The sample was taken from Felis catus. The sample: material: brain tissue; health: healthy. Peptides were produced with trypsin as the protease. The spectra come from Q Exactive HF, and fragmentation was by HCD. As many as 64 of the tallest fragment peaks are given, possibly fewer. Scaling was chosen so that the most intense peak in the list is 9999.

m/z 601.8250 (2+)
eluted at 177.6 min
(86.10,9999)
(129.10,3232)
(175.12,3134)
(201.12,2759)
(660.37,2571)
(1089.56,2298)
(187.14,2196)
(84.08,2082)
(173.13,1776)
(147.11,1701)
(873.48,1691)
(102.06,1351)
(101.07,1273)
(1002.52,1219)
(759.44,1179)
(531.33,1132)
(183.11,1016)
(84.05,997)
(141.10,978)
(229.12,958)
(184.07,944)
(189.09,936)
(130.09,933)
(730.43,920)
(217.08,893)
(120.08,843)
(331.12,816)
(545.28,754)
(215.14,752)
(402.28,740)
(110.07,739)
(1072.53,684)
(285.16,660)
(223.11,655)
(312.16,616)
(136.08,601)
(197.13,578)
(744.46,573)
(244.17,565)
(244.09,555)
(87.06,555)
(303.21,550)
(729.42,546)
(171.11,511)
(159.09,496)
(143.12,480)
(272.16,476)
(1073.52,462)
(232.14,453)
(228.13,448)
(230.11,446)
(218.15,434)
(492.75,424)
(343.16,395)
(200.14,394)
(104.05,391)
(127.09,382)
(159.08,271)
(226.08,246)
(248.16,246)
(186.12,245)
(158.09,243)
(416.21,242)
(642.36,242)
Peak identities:
mz,ion
175.12,y1 +R
303.21,y2 +K
402.28,y3 +V
531.33,y4 +E
660.37,y5 +E
759.44,y6 +V
873.48,y7 +N
1002.52,y8 +E
1089.56,y9 +S
545.28,y9++
201.12,b2 +IS
158.09,y1-NH3
642.36,y5-H2O
492.75,y8-H2O++
1072.53,y9-NH3
183.11,b2-H2O
312.16,b3-H2O
173.13,a2
189.09,internal-SE-CO
217.08,internal-SE
226.08,internal-EN-H2O
229.12,internal-VE
244.09,internal-EN
331.12,internal-SEN
84.05,imm E-H2O
84.08,imm K-NH3
86.10,imm L/I
87.06,imm N
102.06,imm E
Leading candidate: ISENVEEVKR
Certainty: secure, 99%
Formula: C50H87N15O19 | Calculated monoisotopic mass: 1201.6303 Da | Bonds covered: 9 of 9 | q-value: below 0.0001 | From protein: Syntaxin-1A (STX1A, A0ABI8A742) | Taxon: Felis catus | Neutral mass: 1201.635 Da